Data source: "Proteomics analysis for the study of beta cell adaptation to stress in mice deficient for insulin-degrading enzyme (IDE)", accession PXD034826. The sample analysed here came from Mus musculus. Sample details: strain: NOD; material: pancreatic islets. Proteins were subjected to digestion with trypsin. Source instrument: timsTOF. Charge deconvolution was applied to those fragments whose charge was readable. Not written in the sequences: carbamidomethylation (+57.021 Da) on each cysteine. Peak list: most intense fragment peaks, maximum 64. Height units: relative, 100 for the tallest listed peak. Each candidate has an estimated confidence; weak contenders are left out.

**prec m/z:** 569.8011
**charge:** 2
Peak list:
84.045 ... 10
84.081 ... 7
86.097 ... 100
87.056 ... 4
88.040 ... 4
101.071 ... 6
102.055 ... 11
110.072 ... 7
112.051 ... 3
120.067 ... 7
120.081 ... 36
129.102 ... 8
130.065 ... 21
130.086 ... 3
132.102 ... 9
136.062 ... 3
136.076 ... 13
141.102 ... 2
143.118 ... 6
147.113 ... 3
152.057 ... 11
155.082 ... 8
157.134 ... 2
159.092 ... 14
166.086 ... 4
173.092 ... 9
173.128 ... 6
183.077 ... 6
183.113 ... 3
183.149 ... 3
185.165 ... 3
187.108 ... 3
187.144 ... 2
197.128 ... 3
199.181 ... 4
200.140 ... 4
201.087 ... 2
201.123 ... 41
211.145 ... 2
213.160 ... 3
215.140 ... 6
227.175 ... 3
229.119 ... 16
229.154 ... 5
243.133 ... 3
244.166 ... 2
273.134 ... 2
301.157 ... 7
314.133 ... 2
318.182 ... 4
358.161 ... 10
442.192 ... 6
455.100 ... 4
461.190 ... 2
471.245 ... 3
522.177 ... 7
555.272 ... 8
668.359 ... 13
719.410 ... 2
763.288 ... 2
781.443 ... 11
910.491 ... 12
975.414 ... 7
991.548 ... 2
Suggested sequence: EEVLPTEPPK
Match probability: 0.60
Alternatives: EVELPTEPPK 0.25
The order of two neighbouring residues is in doubt.
Measured neutral mass: 1137.588 Da
Fragment matches (first sequence):
84.045: immonium E-H2O
84.081: immonium K-NH3
86.097: immonium L/I
102.055: a1+
129.102: y1-H2O+
130.086: y1-NH3+
147.113: y1+
244.166: y2+
358.161: b3+
471.245: b4+
668.359: y6+
781.443: y7+
991.548: y9-H2O+